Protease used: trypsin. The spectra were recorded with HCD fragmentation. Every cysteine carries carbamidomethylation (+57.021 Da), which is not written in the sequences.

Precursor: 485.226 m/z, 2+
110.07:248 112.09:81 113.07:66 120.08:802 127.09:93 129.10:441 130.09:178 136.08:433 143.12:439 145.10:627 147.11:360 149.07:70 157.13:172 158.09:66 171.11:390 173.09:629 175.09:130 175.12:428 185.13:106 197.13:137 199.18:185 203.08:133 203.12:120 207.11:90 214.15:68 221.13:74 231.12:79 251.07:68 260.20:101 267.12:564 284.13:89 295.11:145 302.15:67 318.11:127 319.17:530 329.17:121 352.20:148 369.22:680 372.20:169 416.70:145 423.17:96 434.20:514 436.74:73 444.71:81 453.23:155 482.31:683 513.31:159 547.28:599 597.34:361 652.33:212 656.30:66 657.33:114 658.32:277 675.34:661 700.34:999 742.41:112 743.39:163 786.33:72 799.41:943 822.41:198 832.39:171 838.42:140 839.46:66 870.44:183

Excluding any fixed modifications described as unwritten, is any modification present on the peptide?
Yes, the following: oxidation on M1.

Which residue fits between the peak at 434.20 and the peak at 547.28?
A residue mass of 113.08, that of leucine or isoleucine (L/I), matches the observed gap of 113.08.

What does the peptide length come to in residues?
The peptide is 8 residues long.

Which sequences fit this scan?
M[+15.9949]FQIDSGR (0.99)

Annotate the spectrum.
112.09 -> imm(R-17); 120.08 -> imm(F); 158.09 -> y1-17; 175.12 -> y1; 267.12 -> a2; 295.11 -> b2; 302.15 -> y3-17; 319.17 -> y3; 329.17 -> y6-18^2+; 423.17 -> b3; 434.20 -> y4; 453.23 -> precursor-64^2+; 547.28 -> y5; 657.33 -> y6-18; 658.32 -> y6-17; 675.34 -> y6; 822.41 -> y7